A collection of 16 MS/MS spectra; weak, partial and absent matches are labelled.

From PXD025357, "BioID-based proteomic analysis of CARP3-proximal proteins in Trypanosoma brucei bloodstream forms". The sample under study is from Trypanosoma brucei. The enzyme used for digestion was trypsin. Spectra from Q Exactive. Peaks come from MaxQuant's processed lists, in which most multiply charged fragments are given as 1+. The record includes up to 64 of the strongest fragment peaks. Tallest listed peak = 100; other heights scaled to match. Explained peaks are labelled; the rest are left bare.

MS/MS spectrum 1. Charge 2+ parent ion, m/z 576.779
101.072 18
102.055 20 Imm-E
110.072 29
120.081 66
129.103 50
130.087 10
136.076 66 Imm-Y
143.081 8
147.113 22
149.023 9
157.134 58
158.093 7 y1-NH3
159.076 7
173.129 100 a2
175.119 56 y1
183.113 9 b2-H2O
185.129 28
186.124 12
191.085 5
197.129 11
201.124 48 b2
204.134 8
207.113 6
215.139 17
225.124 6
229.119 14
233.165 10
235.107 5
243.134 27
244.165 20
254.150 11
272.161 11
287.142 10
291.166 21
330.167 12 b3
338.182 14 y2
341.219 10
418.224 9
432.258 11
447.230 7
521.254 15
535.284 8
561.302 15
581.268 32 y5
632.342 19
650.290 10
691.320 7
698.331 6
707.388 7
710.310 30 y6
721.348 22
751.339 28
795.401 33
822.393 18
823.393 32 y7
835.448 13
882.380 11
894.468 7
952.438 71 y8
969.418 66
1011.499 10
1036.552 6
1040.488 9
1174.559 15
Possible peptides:
1. TVELEGGEYR (very strong, 99%)
Modified residues: none | Monoisotopic mass: 1151.5459 Da | Intensity explained: 37% | Observed mass: 1151.543 Da

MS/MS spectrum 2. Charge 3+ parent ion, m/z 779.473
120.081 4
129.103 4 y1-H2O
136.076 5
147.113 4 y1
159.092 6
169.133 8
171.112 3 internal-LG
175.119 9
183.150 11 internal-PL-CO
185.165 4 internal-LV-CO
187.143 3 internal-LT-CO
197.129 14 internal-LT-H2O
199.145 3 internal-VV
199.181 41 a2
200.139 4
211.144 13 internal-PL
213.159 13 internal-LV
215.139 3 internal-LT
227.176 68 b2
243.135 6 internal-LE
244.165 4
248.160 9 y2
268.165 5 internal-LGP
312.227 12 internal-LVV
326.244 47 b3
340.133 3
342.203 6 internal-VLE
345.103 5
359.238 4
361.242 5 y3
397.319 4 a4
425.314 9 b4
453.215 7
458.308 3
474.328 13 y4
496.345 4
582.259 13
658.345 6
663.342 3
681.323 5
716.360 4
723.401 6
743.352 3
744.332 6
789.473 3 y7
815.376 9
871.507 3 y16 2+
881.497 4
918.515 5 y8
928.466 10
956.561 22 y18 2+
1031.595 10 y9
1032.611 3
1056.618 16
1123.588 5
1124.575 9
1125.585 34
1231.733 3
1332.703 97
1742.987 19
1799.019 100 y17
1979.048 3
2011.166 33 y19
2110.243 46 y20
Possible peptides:
1. ILVVLGPLGDKTVLESLDLLTK (very strong, 99%)
Modified residues: none | Monoisotopic mass: 2335.3978 Da | Intensity explained: 62% | Observed mass: 2335.397 Da

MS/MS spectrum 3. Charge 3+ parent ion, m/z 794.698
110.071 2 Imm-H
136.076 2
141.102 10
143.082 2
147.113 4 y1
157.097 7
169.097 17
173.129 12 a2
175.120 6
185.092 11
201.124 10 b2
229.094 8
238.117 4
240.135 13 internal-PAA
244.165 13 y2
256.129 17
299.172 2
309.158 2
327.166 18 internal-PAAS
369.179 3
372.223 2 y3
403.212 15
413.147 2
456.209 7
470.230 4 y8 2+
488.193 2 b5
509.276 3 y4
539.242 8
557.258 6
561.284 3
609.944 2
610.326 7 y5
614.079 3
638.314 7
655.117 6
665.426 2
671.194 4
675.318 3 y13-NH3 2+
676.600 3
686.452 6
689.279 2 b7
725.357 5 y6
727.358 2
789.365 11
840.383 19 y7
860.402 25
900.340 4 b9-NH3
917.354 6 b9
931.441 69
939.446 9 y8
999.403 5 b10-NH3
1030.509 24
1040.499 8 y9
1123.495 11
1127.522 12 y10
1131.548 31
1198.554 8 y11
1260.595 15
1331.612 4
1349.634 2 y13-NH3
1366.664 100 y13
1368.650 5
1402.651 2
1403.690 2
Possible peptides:
1. LSDDGSNNNVPAASTVDDTHQPK (very strong, 99%)
Modified residues: none | Monoisotopic mass: 2381.0731 Da | Intensity explained: 43% | Observed mass: 2381.072 Da

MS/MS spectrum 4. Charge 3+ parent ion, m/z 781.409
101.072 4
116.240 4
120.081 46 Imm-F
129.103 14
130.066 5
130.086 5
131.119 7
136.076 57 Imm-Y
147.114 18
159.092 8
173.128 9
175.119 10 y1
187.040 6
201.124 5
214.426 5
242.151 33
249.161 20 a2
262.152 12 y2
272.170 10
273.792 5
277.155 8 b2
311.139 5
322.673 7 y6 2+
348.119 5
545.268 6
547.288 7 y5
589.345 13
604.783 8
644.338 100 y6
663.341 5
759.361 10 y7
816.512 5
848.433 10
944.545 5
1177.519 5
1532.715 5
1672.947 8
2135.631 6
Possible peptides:
1. YLTAFPHVNVVSAALDPGLDSR (strong, 90%)
Modified residues: none | Monoisotopic mass: 2341.2066 Da | Intensity explained: 55% | Observed mass: 2341.205 Da

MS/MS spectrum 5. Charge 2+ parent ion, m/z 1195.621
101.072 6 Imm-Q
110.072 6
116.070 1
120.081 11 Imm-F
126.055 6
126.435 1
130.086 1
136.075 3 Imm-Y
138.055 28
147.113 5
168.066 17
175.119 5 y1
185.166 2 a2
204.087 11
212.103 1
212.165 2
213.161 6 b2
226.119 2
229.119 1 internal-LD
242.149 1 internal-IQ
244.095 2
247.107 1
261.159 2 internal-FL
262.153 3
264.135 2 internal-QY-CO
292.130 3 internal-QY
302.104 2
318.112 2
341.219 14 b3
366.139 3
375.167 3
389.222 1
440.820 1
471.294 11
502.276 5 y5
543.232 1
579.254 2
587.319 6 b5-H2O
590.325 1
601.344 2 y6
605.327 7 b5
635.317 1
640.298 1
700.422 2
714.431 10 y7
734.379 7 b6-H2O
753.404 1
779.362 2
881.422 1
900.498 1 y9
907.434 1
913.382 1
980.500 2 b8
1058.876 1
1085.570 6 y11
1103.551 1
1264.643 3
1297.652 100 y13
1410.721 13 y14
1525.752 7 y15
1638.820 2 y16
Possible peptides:
1. VIQYTFLDIPDNAADLVANAAR (very strong, 99%)
Modified residues: none | Monoisotopic mass: 2389.2278 Da | Intensity explained: 63% | Observed mass: 2389.227 Da

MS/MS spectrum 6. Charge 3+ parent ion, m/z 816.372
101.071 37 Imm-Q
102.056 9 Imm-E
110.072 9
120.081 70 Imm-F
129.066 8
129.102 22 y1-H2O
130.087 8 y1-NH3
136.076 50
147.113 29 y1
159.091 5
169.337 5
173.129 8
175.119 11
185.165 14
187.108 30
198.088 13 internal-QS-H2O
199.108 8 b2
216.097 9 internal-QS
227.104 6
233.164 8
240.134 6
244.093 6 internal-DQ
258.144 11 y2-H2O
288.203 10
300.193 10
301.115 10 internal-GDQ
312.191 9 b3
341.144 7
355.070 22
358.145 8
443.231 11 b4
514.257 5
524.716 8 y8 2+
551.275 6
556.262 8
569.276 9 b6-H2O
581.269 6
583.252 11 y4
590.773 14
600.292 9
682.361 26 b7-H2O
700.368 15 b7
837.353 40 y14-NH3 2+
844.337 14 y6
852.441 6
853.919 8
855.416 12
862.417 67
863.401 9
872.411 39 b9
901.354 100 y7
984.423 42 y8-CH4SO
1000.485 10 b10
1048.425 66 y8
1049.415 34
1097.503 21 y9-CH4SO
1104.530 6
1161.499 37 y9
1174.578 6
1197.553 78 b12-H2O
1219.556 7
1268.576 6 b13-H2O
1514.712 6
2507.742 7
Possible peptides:
1. TPIMGSIGDQQSALFGNM[Oxidation]C[Carbamidomethyl]FEK (very strong, 99%)
Modified residues: oxidation on M18 and carbamidomethylation on C19 | Monoisotopic mass: 2446.0967 Da | Intensity explained: 64% | Observed mass: 2446.094 Da

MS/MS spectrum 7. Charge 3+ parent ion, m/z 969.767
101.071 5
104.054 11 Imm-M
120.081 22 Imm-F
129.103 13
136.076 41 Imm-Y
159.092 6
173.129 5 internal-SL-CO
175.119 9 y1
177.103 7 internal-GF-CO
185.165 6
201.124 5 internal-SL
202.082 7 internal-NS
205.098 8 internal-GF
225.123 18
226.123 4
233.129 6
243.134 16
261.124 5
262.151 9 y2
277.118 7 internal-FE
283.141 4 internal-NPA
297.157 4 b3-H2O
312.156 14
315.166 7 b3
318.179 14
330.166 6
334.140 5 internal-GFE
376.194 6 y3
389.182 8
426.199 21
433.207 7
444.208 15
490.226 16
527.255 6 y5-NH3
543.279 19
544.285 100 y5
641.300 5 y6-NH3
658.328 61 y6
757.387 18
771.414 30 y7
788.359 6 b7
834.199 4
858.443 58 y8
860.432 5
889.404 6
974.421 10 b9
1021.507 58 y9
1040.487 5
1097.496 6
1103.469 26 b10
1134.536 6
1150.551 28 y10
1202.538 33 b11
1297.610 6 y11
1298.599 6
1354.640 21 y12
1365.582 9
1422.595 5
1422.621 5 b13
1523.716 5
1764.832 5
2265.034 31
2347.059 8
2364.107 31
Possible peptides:
1. KADIMNDADEVYGMGFEYSLNPANSR (very strong, 99%)
Modified residues: none | Monoisotopic mass: 2906.2851 Da | Intensity explained: 64% | Observed mass: 2906.279 Da

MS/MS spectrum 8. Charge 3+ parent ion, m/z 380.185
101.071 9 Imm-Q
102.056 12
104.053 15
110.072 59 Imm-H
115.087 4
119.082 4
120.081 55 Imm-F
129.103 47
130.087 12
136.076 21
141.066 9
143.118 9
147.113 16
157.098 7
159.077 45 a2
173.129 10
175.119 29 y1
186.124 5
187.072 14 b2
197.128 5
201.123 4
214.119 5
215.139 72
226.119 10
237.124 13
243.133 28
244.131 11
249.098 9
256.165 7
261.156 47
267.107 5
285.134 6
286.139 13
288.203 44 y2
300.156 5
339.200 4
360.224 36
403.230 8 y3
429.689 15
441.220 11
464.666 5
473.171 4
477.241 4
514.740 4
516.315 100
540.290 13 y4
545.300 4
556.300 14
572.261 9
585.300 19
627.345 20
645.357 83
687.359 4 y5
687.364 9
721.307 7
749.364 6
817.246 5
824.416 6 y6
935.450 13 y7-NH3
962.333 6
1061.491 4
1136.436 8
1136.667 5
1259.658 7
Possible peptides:
1. DAQHFHDIR (very strong, 99%)
Modified residues: none | Monoisotopic mass: 1137.5316 Da | Intensity explained: 27% | Observed mass: 1137.533 Da

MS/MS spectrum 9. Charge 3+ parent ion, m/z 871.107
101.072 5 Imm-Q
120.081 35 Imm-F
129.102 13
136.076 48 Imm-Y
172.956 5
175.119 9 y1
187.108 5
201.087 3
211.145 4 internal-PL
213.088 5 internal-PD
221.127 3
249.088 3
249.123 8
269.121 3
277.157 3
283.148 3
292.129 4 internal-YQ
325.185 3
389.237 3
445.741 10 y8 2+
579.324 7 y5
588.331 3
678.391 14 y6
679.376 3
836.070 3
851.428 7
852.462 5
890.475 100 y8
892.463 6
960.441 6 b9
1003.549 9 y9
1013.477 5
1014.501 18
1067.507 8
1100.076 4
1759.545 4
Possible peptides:
1. VAMEELADTPLFYQLPDVASFVR (strong, 90%)
Modified residues: none | Monoisotopic mass: 2610.3040 Da | Intensity explained: 67% | Observed mass: 2610.299 Da

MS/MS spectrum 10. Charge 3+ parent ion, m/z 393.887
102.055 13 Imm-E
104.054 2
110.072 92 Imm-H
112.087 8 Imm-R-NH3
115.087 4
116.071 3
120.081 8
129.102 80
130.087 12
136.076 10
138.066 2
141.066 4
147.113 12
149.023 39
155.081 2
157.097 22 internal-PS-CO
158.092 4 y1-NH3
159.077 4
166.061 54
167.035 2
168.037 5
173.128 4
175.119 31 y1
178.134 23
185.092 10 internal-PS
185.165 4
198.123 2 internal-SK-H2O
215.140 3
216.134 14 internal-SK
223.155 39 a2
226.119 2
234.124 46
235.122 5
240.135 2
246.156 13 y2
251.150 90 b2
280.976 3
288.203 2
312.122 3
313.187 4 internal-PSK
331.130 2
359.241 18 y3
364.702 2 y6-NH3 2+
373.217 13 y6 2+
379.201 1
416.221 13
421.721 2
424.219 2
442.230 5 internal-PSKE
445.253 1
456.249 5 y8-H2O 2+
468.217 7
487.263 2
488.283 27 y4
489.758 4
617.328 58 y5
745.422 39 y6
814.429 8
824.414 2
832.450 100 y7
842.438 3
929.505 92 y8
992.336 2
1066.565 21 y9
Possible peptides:
1. LHPSKEELAR (very strong, 99%)
Modified residues: none | Monoisotopic mass: 1178.6408 Da | Intensity explained: 65% | Observed mass: 1178.639 Da

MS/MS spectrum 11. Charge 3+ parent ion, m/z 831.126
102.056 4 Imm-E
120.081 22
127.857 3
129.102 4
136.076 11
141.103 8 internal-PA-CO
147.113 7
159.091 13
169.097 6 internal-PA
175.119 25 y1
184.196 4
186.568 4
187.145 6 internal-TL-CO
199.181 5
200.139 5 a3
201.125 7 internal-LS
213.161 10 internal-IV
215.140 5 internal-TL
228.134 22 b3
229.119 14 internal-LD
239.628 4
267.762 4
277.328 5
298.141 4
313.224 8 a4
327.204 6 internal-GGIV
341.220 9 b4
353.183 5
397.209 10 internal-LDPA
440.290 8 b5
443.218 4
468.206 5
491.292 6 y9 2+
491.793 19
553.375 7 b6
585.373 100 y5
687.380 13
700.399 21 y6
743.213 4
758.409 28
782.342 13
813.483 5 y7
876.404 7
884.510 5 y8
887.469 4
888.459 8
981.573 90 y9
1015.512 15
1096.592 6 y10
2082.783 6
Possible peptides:
1. LGGIVILDDVGETLDPALDPLLSR (strong, 90%)
Modified residues: none | Monoisotopic mass: 2490.3581 Da | Intensity explained: 64% | Observed mass: 2490.356 Da

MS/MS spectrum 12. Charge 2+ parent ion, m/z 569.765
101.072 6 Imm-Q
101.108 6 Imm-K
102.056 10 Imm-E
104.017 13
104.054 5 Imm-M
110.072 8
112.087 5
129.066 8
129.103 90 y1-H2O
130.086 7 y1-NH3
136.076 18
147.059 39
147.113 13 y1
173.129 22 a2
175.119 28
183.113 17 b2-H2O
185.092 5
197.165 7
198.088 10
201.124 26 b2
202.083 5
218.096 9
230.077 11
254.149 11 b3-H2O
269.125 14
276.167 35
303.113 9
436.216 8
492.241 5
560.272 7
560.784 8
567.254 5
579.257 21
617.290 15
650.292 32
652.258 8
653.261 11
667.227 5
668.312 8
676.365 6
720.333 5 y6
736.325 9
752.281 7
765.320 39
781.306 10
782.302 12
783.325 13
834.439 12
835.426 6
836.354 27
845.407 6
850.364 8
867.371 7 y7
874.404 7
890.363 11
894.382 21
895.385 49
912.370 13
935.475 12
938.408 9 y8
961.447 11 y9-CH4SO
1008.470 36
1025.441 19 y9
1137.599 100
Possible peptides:
1. ISAM[Oxidation]NEQMAK (weak, 60%)
2. ISAMNEQM[Oxidation]AK (very weak, 30%)
Observed mass: 1137.515 Da

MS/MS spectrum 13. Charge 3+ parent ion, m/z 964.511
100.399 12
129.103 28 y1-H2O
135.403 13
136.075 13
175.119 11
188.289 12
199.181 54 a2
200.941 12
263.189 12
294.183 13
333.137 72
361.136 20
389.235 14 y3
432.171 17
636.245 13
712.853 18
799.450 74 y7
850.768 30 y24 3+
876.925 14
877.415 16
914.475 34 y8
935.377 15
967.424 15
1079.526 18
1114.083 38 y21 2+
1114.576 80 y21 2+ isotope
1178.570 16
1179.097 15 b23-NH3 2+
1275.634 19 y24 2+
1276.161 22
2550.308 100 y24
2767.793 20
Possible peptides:
1. LLDPPEPTATGLTTKDDIVDPLAELEK (weak, 60%)
Observed mass: 2890.511 Da

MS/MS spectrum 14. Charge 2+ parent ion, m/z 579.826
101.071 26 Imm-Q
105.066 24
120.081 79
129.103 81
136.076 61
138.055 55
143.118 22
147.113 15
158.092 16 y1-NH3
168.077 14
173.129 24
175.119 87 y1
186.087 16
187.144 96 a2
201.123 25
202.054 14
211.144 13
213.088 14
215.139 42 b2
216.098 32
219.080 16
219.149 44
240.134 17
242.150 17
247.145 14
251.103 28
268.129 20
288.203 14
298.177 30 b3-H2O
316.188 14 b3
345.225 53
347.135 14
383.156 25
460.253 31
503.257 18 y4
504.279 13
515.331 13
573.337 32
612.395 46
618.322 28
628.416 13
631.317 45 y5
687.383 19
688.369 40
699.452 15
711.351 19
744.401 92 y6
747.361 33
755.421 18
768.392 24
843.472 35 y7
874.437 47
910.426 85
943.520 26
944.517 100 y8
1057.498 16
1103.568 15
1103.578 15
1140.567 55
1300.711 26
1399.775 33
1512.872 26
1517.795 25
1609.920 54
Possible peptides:
1. TLTVLQEAQR (very strong, 99%)
Modified residues: none | Monoisotopic mass: 1157.6404 Da | Intensity explained: 28% | Observed mass: 1157.637 Da

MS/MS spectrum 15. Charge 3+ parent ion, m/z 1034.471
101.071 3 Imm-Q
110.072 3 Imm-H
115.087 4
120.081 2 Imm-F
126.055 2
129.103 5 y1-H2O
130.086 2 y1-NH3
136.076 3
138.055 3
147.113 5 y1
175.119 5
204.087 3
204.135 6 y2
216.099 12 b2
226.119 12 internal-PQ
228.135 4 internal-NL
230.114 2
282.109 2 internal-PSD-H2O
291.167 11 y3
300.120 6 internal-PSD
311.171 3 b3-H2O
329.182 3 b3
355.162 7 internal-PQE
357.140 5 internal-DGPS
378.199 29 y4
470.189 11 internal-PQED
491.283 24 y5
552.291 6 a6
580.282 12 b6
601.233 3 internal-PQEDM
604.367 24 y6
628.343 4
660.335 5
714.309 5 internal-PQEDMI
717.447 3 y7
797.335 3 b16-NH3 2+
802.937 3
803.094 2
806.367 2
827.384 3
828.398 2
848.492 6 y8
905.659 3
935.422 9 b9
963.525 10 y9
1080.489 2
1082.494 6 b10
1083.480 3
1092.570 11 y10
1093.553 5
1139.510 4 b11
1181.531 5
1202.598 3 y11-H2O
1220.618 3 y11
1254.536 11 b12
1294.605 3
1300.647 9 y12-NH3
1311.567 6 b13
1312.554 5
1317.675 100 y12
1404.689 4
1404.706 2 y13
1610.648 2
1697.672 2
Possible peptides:
1. TNLGGHPEEFGDGPSDSSPQEDMIILSSGK (very strong, 99%)
Modified residues: none | Monoisotopic mass: 3100.3931 Da | Intensity explained: 84% | Observed mass: 3100.391 Da

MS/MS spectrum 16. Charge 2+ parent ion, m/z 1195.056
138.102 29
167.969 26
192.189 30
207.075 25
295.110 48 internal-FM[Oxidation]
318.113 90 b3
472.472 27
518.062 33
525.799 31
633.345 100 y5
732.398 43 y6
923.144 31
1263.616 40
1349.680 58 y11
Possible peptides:
1. GMEVLFM[Oxidation]TDPIDEYVMQQVK (weak, 60%)
Observed mass: 2388.097 Da